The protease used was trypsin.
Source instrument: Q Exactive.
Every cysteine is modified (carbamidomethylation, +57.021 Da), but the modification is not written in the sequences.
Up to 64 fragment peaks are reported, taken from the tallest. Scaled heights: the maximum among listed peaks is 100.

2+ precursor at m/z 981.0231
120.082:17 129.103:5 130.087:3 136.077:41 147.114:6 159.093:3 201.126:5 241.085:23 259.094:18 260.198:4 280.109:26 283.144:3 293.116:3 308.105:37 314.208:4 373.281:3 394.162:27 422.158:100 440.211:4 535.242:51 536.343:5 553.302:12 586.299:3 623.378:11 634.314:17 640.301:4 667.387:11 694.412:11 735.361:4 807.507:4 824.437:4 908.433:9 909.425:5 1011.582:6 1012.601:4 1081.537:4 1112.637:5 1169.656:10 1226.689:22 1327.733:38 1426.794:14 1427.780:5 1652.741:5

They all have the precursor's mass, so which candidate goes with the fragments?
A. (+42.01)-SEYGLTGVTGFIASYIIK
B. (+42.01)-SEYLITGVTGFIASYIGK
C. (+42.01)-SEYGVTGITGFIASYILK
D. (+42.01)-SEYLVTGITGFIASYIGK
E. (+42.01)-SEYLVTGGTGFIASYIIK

E
Tally of matched b and y ions: 11 for A, 5 for B, 11 for C, 10 for D and 18 for E.

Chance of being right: 99%
Fragment matches: immonium F (120.08), y1-H2O (129.10), y1-NH3 (130.09), immonium Y (136.08), y1 (147.11), int(VT) (201.13), b2-H2O (241.09), b2 (259.09), y2 (260.20), int(EY) (293.12), int(LVT) (314.21), y3 (373.28), a3 (394.16), b3 (422.16), b4 (535.24), y4 (536.34), y5 (623.38), b5 (634.31), y6 (694.41), b6 (735.36), y7 (807.51), y9 (1011.58), y10 (1112.64), y11 (1169.66), y12 (1226.69), y13 (1327.73), y14 (1426.79)